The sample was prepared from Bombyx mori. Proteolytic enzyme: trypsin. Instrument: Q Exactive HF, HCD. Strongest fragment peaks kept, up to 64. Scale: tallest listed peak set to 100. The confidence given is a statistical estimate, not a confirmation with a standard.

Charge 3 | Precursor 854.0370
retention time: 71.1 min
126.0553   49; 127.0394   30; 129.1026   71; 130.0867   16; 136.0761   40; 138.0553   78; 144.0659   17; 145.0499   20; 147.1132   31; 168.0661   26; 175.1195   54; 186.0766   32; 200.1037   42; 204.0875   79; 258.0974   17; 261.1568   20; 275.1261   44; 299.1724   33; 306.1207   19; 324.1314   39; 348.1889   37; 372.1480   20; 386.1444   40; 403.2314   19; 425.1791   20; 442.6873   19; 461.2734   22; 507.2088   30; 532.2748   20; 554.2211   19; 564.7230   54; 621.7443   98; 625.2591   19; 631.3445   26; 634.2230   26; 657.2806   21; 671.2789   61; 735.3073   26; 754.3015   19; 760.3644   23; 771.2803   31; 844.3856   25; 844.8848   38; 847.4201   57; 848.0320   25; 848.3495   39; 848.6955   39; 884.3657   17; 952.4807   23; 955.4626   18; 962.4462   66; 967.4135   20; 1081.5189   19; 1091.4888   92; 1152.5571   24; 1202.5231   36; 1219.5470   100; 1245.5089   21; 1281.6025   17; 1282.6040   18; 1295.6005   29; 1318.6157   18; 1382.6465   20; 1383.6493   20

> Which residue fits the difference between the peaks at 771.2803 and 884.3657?
It works out to 113.0854, which fits leucine or isoleucine (L/I) (residue mass 113.0841).

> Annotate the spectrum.
175.1195: y1 +R, 403.2314: y3 +VE, 532.2748: y4 +E, 631.3445: y5 +V, 847.4201: y7 +SE, 962.4462: y8 +D, 1091.4888: y9 +E, 1219.5470: y10 +Q, 1318.6157: y11 +V, 275.1261: b2 +HH, 634.2230: b5 +EDD, 771.2803: b6 +H, 386.1444: b6²⁺, 884.3657: b7 +L, 442.6873: b7²⁺, 507.2088: b8²⁺ +E, 564.7230: b9²⁺ +D, 621.7443: b10²⁺ +N, 671.2789: b11²⁺ +V, 735.3073: b12²⁺ +Q, 1202.5231: y10-NH3, 848.0320: parent-H2O³⁺

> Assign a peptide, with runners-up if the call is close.
HHEDDHLEDNVQEDSEVEVER [very high]
Probably mixed in: GEHTEAEGGVYDISNK [z=2] - 147.1132: y1, 261.1568: y2, 324.1314: b3, 348.1889: y3, 425.1791: b4, 461.2734: y4, 554.2211: b5, 625.2591: b6, 754.3015: b7, 952.4807: y9, 967.4135: b10, 1081.5189: y10, 1152.5571: y11, 1245.5089: b12, 1281.6025: y12, 1382.6465: y13